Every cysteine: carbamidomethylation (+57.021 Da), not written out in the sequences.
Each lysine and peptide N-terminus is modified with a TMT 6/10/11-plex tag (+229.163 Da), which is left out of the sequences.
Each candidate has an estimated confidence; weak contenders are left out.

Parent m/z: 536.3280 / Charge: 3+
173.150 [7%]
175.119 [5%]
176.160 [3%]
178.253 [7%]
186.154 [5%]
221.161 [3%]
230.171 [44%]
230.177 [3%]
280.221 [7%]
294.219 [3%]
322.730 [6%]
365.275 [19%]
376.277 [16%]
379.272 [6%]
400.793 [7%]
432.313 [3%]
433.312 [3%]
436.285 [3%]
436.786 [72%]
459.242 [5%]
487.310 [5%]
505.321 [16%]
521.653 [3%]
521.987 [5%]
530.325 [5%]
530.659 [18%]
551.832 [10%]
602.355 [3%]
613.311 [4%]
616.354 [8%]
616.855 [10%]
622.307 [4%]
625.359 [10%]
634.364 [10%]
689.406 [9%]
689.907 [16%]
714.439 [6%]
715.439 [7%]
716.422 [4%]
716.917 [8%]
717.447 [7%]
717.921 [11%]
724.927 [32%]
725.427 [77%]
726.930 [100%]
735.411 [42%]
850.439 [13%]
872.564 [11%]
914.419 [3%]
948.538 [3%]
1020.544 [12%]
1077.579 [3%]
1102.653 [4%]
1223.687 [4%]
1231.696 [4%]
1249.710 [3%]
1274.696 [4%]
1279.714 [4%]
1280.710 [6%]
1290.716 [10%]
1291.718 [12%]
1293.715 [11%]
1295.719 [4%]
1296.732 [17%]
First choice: KGLDTEEK, probability 99%
Molecular formula: C62[13C]12H126N13[15N]3O22
Theoretical neutral mass: 1605.9546 Da
Precursor error: +4.7 ppm
Matched intensity: 38%
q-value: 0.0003
Taxon: Desulfitobacterium hafniense
Observed mass: 1605.962 Da
Residues the ladder does not order: none
Marked peaks: b4^2 436.786, intact tag 230.171, y4 735.411, y2 505.321, y1 376.277, y5 850.439, y7 1020.544, b4 872.564, b6^2 551.832, y3 634.364, b7^2 isotope 616.855, b7^2 616.354, b3^2 379.272, b2^2 322.730, b5^2 487.310, precursor-H2O^3 530.325, b6 1102.653, b7 1231.696, b1^2 294.219

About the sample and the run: The specimen is from Desulfitobacterium hafniense DCB-2. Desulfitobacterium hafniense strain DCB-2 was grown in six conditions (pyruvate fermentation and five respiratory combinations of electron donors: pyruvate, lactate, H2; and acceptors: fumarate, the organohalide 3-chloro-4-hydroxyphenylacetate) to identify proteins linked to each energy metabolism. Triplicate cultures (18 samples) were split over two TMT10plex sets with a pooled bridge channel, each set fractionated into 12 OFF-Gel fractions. Conditions of this sample: strain: DCB-2; material: cells; extract: OFF-Gel peptide fraction; fraction: 03. Proteolytic enzyme: trypsin. MS/MS on Orbitrap Fusion Lumos, fragmentation by HCD.